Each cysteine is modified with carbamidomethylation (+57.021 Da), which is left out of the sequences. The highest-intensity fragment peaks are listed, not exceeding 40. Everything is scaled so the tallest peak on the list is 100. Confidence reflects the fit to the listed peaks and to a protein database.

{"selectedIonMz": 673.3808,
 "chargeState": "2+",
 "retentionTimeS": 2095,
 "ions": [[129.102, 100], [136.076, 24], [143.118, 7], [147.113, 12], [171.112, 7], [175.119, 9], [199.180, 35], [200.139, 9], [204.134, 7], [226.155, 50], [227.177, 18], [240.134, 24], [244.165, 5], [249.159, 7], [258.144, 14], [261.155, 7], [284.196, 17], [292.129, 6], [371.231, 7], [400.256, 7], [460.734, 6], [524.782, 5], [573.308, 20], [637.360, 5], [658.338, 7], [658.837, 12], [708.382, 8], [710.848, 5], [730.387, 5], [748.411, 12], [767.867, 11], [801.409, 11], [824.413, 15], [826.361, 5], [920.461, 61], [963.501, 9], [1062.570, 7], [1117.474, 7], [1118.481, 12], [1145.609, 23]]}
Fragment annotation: 129.10 (y1-H2O), 143.12 (a2), 147.11 (y1), 171.11 (b2), 204.13 (y2), 284.20 (b3), 400.26 (y4), 748.41 (y7), 963.50 (y9), 1062.57 (y10)
Possible identities:
* GIIVNTPHNPVGK (fairly high)
Modifications: none | Theoretical neutral mass: 1344.7514 Da | Error: -3.2 ppm | Matched intensity: 30% | Bond coverage: 7 of 12 | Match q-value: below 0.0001 | Measured neutral mass: 1344.747 Da

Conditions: The sample was obtained from Nasonia vitripennis. Cleavage enzyme: trypsin. MS used: Q Exactive HF.